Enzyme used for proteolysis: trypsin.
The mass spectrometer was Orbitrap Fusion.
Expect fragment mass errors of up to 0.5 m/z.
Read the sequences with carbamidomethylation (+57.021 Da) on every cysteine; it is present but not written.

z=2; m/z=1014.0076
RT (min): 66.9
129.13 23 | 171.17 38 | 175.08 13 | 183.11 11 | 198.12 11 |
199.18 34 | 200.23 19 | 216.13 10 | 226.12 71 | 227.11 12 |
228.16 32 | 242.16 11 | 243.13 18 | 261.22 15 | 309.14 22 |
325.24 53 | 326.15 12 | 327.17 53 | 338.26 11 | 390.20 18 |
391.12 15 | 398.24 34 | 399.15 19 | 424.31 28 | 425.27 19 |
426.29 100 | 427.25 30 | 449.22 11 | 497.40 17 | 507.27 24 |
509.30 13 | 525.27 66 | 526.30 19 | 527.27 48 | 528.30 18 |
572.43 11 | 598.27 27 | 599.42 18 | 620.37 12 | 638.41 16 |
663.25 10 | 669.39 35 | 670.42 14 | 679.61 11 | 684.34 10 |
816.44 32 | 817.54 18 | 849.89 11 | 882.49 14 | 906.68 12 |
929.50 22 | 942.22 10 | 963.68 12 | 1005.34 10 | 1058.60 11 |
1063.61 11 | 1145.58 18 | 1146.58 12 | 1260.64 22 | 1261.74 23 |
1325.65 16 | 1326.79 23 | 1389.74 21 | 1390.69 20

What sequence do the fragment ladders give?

Precursor m/z 1014.0076 at 2+ works out to 2026.001 Da neutral mass.

y series, reading in from the C-terminus, initial value water plus a proton (19.018):
y? 261.22: +242.20 = perhaps E + L/I, or K/Q + N (order unknown)
y? 390.20: +128.98 = E
y? 527.27: +137.07 = H
y? 598.27: +71.00 = A
y? 669.39: +71.12 = A
y? 816.44: +147.05 = F
y? 929.50: +113.06 = L/I
y? 1058.60: +129.10 = E
y? 1145.58: +86.98 = S
y? 1260.64: +115.06 = D
y? 1389.74: +129.10 = E
Gap between the last y ion and the whole peptide (MH+): 637.27 = a gap that this step does not resolve

b series, N-terminal end first, starting from the mass of a proton (1.007):
b2 199.18: +198.17 = perhaps P + T, or V + V (order unknown)
b3 327.17: +127.99 = K/Q
b4 426.29: +99.12 = V
b5 525.27: +98.98 = V
b6 638.41: +113.14 = L/I
b8 882.49: +244.08 = perhaps D + E, or F + P, or L/I + M, or M(+15.99) + P (order unknown)

That gives [198.17 Da](K/Q)VVLEDSELFAAHE[242.20 Da]; these steps do not settle the rest. L = Leu or Ile.

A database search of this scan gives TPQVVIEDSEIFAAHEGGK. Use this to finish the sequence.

TP accounts for the 198.17 gap (calc. 198.100).
GGK accounts for the 242.20 gap (calc. 242.138).
Peptide mass: 2026.001 Da (calculated).

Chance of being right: 99%
Fragment ions: y1-H2O at 129.13, a2 at 171.17, b2 at 199.18, y3-H2O at 243.13, y3 at 261.22, b3-H2O at 309.14, b3 at 327.17, y4 at 390.20, a4 at 398.24, b4 at 426.29, b4 M+1 at 427.25, a5 at 497.40, b5-H2O at 507.27, y5-H2O at 509.30, b5 at 525.27, b5 M+1 at 526.30, y5 at 527.27, y5 M+1 at 528.30, y6 at 598.27, b6-H2O at 620.37, b6 at 638.41, y7 at 669.39, y7 M+1 at 670.42, y8 at 816.44, y8 M+1 at 817.54, b8 at 882.49, y9 at 929.50, y18++ at 963.68, y10 at 1058.60, y11 at 1145.58, y11 M+1 at 1146.58, y12 at 1260.64, y13 at 1389.74, y13 M+1 at 1390.69